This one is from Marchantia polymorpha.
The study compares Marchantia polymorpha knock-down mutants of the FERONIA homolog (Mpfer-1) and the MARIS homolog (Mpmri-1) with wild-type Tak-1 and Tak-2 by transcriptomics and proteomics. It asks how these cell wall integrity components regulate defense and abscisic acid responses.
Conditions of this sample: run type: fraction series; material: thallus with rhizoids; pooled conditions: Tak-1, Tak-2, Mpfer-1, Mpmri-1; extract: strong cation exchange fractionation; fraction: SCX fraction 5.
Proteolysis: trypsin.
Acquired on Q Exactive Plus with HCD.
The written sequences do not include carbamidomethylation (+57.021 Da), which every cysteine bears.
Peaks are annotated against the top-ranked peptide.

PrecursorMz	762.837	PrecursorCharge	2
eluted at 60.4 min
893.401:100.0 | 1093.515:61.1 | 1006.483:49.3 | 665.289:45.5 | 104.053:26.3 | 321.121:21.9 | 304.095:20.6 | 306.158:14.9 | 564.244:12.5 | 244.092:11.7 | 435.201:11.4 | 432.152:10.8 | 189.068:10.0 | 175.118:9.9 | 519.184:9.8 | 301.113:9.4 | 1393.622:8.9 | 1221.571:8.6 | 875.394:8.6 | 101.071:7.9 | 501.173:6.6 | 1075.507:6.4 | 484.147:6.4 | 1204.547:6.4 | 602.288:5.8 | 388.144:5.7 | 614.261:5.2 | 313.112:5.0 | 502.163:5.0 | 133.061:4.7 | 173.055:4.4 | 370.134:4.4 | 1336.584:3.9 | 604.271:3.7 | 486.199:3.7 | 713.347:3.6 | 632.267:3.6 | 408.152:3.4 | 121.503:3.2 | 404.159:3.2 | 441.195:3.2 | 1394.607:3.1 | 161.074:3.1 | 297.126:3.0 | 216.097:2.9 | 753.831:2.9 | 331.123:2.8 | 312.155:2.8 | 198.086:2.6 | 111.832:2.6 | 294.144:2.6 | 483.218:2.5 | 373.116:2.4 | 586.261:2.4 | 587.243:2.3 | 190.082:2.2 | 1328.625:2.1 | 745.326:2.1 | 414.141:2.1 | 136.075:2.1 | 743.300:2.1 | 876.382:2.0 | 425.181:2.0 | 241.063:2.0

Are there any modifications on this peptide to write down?
No modification to report.

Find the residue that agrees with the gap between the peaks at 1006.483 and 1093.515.
A residue mass of 87.032, that of serine (S), matches the observed gap of 87.032.

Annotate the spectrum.
175.118 = y1 +R, 306.158 = y2 +M, 435.201 = y3 +E, 564.244 = y4 +E, 665.289 = y5 +T, 893.401 = y7 +EV, 1006.483 = y8 +I, 1093.515 = y9 +S, 1221.571 = y10 +Q, 1393.622 = y12 +GD, 189.068 = b2 +MG, 304.095 = b3 +D, 432.152 = b4 +Q, 519.184 = b5 +S, 632.267 = b6 +I, 875.394 = y7-H2O, 1075.507 = y9-H2O, 1204.547 = y10-NH3, 602.288 = y10-H2O^2, 414.141 = b4-H2O, 501.173 = b5-H2O, 502.163 = b5-NH3, 614.261 = b6-H2O, 743.300 = b7-H2O, 161.074 = a2, 404.159 = a4, 604.271 = a6, 753.831 = prec-H2O^2, 173.055 = GD internal, 198.086 = QS-H2O internal, 216.097 = QS internal, 244.092 = DQ internal, 301.113 = GDQ internal, 313.112 = DQS-H2O internal, 331.123 = DQS internal, 388.144 = GDQS internal, 101.071 = Q immonium, 104.053 = M immonium

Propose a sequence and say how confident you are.
- MGDQSIEVTEEMR (high, 99%)